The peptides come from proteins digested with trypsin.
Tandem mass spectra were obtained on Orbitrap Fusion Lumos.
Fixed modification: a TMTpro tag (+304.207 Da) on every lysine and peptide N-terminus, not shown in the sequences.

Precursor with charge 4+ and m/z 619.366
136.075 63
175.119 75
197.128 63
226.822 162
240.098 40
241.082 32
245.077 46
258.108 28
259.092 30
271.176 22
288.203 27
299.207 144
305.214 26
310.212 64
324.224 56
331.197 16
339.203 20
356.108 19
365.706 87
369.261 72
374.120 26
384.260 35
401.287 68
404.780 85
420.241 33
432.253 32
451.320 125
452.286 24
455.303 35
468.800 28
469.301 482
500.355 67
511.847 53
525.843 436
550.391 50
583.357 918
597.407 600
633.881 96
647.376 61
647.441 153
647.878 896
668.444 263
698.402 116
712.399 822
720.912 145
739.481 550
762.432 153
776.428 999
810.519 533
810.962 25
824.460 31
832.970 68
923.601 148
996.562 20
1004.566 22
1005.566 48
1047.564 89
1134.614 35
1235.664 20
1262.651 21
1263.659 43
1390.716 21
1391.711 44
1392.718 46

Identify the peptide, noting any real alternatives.
  KAEIDEEQLAAAPVIIR (confidence 0.99)

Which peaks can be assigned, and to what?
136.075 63 n/a
175.119 75 y1
197.128 63 internal PV
226.822 162 n/a
240.098 40 internal EQ-18
241.082 32 internal EE-18
245.077 46 internal DE
258.108 28 internal EQ
259.092 30 internal EE
271.176 22 y2-17
288.203 27 y2
299.207 144 y5(2+)
305.214 26 tag ion
310.212 64 internal PVI
324.224 56 n/a
331.197 16 n/a
339.203 20 internal AAPV
356.108 19 internal DEE-18
365.706 87 n/a
369.261 72 b1(2+)
374.120 26 internal DEE
384.260 35 y3-17
401.287 68 y3
404.780 85 b2(2+)
420.241 33 n/a
432.253 32 n/a
451.320 125 n/a
452.286 24 n/a
455.303 35 n/a
468.800 28 n/a
469.301 482 b3(2+)
500.355 67 y4
511.847 53 n/a
525.843 436 b4(2+)
550.391 50 n/a
583.357 918 b5(2+)
597.407 600 y5
633.881 96 n/a
647.376 61 n/a
647.441 153 n/a
647.878 896 b6(2+)
668.444 263 y6
698.402 116 n/a
712.399 822 b7(2+)
720.912 145 n/a
739.481 550 y7
762.432 153 n/a
776.428 999 b8(2+)
810.519 533 y8
810.962 25 n/a
824.460 31 b9-17(2+)
832.970 68 b9(2+)
923.601 148 y9
996.562 20 n/a
1004.566 22 n/a
1005.566 48 n/a
1047.564 89 n/a
1134.614 35 n/a
1235.664 20 n/a
1262.651 21 n/a
1263.659 43 n/a
1390.716 21 n/a
1391.711 44 n/a
1392.718 46 n/a

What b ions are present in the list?
b1, b2, b3, b4, b5, b6, b7, b8 and b9.

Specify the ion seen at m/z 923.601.
At m/z 923.601 the ion is y9, which denotes the last 9 residues (LAAAPVIIR), charge 1+.